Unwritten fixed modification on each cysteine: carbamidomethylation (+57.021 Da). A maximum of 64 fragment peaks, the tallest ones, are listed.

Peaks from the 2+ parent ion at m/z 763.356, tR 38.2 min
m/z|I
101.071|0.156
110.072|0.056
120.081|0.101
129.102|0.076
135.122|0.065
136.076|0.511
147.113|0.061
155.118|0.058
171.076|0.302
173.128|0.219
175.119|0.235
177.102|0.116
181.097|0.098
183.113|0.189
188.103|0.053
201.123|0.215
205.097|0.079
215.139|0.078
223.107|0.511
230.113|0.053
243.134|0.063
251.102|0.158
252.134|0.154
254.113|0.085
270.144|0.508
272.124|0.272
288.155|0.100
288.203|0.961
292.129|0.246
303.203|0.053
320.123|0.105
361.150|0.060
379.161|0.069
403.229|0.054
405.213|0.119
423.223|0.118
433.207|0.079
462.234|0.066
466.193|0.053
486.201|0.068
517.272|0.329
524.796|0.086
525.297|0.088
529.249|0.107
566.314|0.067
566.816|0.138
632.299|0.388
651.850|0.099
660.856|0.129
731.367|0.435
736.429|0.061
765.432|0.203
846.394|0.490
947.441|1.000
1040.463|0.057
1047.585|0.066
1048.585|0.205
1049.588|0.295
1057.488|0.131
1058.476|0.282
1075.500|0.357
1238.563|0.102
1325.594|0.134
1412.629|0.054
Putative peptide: LSSYQTDVDNDLR (fairly high)
Mods: none
Elemental formula: C63H100N18O26
Monoisotopic mass: 1524.7056 Da
Intensity explained: 69%
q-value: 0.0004
Protein's organism: Mus musculus
Termini: one end was not made by the enzyme
Order not shown by the fragments: none
Fragment ions:
imm(Q) 101.071
imm(Y) 136.076
a2+ 173.128
y1+ 175.119
b2-H2O+ 183.113
b2+ 201.123
internal SY-CO 223.107
internal QT 230.113
internal SY 251.102
b3-H2O+ 270.144
b3+ 288.155
y2+ 288.203
internal YQ 292.129
internal SYQ-H2O 361.150
internal SYQ 379.161
y3+ 403.229
b4-H2O+ 433.207
internal SSYQ 466.193
y4+ 517.272
y9-H2O++ 529.249
y5+ 632.299
y6+ 731.367
y7+ 846.394
y8+ 947.441
y9-H2O+ 1057.488
y9-NH3+ 1058.476
y9+ 1075.500
y10+ 1238.563
y11+ 1325.594
y12+ 1412.629

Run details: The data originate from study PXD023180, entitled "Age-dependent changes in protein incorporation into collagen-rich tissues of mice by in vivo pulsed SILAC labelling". Sample from Mus musculus. Protease for the digest: trypsin. Ions fragmented via HCD.